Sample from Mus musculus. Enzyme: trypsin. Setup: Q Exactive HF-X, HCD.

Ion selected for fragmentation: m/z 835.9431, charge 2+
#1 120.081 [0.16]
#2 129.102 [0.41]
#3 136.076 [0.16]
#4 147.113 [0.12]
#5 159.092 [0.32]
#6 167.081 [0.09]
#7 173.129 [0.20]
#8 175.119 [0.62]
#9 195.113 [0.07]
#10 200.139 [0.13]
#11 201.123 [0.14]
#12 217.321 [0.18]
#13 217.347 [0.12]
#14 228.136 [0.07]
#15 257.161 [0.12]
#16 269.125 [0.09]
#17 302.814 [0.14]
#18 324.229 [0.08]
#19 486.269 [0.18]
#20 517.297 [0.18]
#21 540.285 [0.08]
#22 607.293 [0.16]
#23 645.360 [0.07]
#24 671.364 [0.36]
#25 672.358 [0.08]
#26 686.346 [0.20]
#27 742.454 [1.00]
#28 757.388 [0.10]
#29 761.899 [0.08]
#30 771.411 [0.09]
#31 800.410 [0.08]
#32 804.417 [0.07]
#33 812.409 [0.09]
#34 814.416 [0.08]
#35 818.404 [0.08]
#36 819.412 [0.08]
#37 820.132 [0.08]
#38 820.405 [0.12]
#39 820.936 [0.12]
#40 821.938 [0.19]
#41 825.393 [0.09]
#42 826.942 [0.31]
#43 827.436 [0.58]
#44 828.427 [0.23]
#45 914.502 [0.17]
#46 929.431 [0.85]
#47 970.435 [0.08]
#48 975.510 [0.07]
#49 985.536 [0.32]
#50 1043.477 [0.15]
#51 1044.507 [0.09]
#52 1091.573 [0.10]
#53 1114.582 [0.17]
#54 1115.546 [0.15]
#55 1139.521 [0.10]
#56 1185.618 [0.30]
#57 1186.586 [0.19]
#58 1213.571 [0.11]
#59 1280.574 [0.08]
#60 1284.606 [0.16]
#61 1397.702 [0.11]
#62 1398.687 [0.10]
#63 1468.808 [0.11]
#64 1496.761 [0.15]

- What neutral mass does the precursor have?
  1669.872 Da. Working: subtract the proton mass 1.00728 from the m/z, then multiply by 2.

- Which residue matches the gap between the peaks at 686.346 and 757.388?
  Peak-to-peak difference 71.042; matches alanine (A), residue mass 71.037.

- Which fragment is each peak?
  {"y(1)": 175.119, "y(7)": 742.454, "y(9)": 914.502, "y(10)": 985.536, "y(11)": 1114.582, "y(12)": 1185.618, "y(13)²⁺": 671.364, "b(2)": 201.123, "b(4)": 486.269, "b(6)": 686.346, "b(7)": 757.388, "b(8)": 814.416, "b(9)": 929.431, "b(10)": 1043.477, "b(12)": 1213.571, "b(12)²⁺": 607.293, "b(13)": 1284.606, "b(14)": 1397.702, "b(15)": 1496.761, "y(2)-NH3": 257.161, "b(5)-NH3": 540.285, "b(11)-NH3": 1139.521, "a(2)": 173.129, "prec-H2O²⁺": 826.942, "prec-NH3²⁺": 827.436}

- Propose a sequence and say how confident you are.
  * SLERAEAGDNLGALVR | 99%

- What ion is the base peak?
  That peak, m/z 742.454, is y(7): the last 7 residues (NLGALVR), charge 1+.

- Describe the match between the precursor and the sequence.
  Theoretical m/z = 835.9446, thus error = -1.9 ppm.

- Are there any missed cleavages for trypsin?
  n = 1; after R4.

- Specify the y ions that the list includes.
  y1, y7, y9, y10, y11, y12 and y13.